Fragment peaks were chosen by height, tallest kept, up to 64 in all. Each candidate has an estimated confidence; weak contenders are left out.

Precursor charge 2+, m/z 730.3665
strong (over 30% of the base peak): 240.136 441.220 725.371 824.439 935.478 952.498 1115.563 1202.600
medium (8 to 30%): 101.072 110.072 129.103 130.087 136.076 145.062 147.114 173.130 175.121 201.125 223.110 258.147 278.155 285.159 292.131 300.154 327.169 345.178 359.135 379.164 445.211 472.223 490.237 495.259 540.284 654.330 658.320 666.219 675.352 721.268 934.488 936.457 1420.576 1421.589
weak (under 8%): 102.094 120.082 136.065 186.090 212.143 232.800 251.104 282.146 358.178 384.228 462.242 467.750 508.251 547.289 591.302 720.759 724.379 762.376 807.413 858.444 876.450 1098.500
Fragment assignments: 101.072 -> Imm-Q, 129.103 -> y1-H2O, 130.087 -> y1-NH3, 136.076 -> Imm-Y, 145.062 -> b2, 147.114 -> y1, 173.130 -> int SL-CO, 186.090 -> int AN, 201.125 -> int SL, 223.110 -> int SY-CO, 240.136 -> b3-H2O, 251.104 -> int SY, 258.147 -> b3, 278.155 -> y2, 285.159 -> int VAN, 292.131 -> int YQ, 327.169 -> b4-H2O, 345.178 -> b4, 379.164 -> int SYQ, 384.228 -> int VANV, 441.220 -> y3, 490.237 -> b5-H2O, 540.284 -> y4, 654.330 -> y5, 725.371 -> y6, 807.413 -> y7-NH3, 824.439 -> y7, 935.478 -> y8-NH3, 952.498 -> y8, 1115.563 -> y9, 1202.600 -> y10
Rank 1: GSLSYQVANVYMK (confident)
Chemical formula: C65H102N16O20S | Monoisotopic mass: 1458.7177 Da | Error: +0.5 ppm | Matched intensity: 75% | Backbone bonds with an ion: 11 of 12 | Protein match: Lambda repressor-like, DNA-binding domain protein (DEACI_1504, A0A8S0WYM4) | Organism: Acididesulfobacillus acetoxydans | Observed mass: 1458.718 Da | Order taken from the database: G1-S2

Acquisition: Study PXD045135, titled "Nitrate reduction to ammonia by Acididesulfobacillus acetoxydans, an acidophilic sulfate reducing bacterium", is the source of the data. The sample was prepared from Acididesulfobacillus acetoxydans. Sample details: strain: DSM 29876; material: cells; medium: anoxic basal medium with glycerol and yeast extract; time: mid-exponential phase; treatment: nitrate as electron acceptor (20 mM nitrate). Peptides were produced with trypsin as the protease. Measured on Orbitrap Exploris 480 (HCD).